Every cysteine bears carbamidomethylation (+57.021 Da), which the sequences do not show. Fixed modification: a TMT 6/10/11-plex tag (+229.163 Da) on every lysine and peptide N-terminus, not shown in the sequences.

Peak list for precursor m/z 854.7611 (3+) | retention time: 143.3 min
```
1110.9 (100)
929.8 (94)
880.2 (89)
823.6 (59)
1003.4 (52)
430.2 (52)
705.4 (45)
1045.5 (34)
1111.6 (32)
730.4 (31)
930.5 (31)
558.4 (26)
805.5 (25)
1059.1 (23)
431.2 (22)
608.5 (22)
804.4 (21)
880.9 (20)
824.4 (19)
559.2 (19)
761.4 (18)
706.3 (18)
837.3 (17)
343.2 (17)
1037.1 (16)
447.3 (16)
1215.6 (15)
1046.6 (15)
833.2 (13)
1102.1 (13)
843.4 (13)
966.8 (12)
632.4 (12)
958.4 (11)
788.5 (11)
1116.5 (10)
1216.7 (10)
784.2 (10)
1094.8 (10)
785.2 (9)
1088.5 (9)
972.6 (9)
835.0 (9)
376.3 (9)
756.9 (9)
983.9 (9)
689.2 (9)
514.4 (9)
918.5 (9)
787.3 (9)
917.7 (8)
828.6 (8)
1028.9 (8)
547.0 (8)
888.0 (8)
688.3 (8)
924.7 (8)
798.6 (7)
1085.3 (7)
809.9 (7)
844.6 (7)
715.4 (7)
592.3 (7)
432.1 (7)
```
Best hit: DNDQETIAVDEWIVFQSPAR, probability 0.99
Chemical formula: C110[13C]4H173N28[15N]O38; Calculated monoisotopic mass: 2561.2601 Da; Matched intensity: 54%; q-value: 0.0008; Source protein: ATP-dependent DNA/RNA helicase DHX36 (DHX36, Q9H2U1); Stretches of unproven order: D1-I7, D10-E11, P18-R20
Fragment assignments: 343.2 y3 +PAR; 430.2 y4 +S; 558.4 y5 +Q; 705.4 y6 +F; 804.4 y7 +V; 1045.5 b7; 1116.5 b8 +A; 1215.6 b9 +V; 730.4 b11 2+ +DE; 823.6 b12 2+ +W; 880.2 b13 2+ +I; 929.8 b14 2+ +V; 1003.4 b15 2+ +F; 1110.9 b17 2+ +QS; 688.3 y6-NH3; 706.3 y6 isotope; 1046.6 b7 isotope; 1216.7 b9 isotope

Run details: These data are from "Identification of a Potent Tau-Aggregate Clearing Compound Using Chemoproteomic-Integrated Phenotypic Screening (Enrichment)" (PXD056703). In terms of species, the sample is from Homo sapiens. Experimental condition: strain: SH-SY5Y; material: cell lysate; extract: streptavidin enrichment of probe-labelled proteins. The proteins underwent trypsin digestion. Data were collected with CID fragmentation on Orbitrap Fusion Lumos. MS2 resolution: low (0.5 m/z tolerance).